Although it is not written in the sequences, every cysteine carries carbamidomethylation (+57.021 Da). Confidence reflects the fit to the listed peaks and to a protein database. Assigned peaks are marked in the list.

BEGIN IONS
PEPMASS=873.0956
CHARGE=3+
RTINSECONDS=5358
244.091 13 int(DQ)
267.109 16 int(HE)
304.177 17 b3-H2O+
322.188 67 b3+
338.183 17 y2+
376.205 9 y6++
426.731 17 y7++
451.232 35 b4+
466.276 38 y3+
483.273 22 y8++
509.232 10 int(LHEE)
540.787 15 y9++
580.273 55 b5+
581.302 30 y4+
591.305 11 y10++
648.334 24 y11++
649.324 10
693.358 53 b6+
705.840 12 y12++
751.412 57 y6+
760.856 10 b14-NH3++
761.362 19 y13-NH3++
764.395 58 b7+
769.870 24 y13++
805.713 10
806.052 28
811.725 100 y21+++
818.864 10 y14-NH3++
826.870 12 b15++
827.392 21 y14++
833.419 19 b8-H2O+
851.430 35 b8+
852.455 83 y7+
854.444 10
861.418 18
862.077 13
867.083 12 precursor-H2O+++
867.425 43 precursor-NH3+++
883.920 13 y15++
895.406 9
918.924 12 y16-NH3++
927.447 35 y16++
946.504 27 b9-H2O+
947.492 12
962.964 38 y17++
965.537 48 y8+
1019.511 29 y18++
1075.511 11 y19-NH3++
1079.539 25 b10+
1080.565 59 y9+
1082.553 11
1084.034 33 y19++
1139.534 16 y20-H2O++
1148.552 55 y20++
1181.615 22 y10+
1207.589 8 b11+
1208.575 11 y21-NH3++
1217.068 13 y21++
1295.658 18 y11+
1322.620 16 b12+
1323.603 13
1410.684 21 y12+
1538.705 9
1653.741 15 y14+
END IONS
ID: ALHEELASLDQDNTDLTGLDKYR 99%
Modified residues: none | Precursor error: -0.7 ppm | Matched intensity: 91% | From protein: Sister chromatid cohesion protein PDS5 (PDS5, Q04264) | Residues whose order the peaks leave open: A1-L2, G18-L19, Y22-R23

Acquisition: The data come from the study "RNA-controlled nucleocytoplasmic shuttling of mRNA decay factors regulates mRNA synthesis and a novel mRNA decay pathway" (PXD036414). Species of origin: Saccharomyces cerevisiae. Proteolysis was carried out with trypsin. Setup: Q Exactive, HCD.